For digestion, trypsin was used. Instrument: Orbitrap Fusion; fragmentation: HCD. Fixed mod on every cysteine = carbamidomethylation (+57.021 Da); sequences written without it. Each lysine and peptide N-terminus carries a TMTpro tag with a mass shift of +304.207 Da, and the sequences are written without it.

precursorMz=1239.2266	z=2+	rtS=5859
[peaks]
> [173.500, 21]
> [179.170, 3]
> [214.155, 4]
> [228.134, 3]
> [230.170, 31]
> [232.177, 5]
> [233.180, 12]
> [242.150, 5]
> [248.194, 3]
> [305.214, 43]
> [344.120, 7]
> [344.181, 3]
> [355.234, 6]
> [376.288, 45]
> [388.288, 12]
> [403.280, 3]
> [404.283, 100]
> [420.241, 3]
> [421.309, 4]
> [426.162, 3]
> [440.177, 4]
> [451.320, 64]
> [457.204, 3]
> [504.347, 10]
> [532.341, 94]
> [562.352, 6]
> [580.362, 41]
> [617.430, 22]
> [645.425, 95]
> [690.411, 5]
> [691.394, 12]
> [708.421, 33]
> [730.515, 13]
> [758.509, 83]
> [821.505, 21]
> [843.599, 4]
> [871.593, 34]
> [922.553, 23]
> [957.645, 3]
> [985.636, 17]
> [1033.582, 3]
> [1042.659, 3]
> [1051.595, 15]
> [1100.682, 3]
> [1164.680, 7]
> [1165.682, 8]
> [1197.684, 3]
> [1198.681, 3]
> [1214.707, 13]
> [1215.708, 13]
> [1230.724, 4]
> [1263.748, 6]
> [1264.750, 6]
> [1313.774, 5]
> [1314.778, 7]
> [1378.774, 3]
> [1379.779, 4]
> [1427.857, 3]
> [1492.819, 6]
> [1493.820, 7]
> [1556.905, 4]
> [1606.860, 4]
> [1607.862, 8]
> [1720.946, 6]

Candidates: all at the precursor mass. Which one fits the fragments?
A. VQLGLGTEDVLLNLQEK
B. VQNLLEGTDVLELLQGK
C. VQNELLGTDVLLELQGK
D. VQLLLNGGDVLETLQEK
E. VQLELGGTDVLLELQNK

D (VQLLLNGGDVLETLQEK).

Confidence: 99%
Ions assigned: 404.283: b1, 645.425: b3, 532.341: b2, 758.509: b4, 451.320: y1, 376.288: a1, 305.214: whole tag, 580.362: y2, 871.593: b5, 708.421: y3, 922.553: y5, 617.430: a3, 821.505: y4, 985.636: b6, 1051.595: y6, 730.515: a4, 1215.708: b9 M+1, 1214.707: b9, 691.394: y3-NH3, 504.347: a2, 1165.682: y7 M+1, 1164.680: y7, 344.120: internal NGGD, 1493.820: y11 M+1, 1314.778: b10 M+1, 355.234: internal QLL, 562.352: y2-H2O, 1264.750: y8 M+1, 1492.819: y11, 1263.748: y8, 242.150: internal QL, 1313.774: b10, 690.411: y3-H2O, 843.599: a5, 1606.860: y12, 214.155: internal QL-CO, 1230.724: prec-NH3²⁺, 1379.779: y9 M+1, 1198.681: b9-NH3 M+1, 1033.582: y6-H2O, 1042.659: b7, 1197.684: b9-NH3, 1378.774: y9, 957.645: a6, 228.134: internal LN, 344.181: internal LET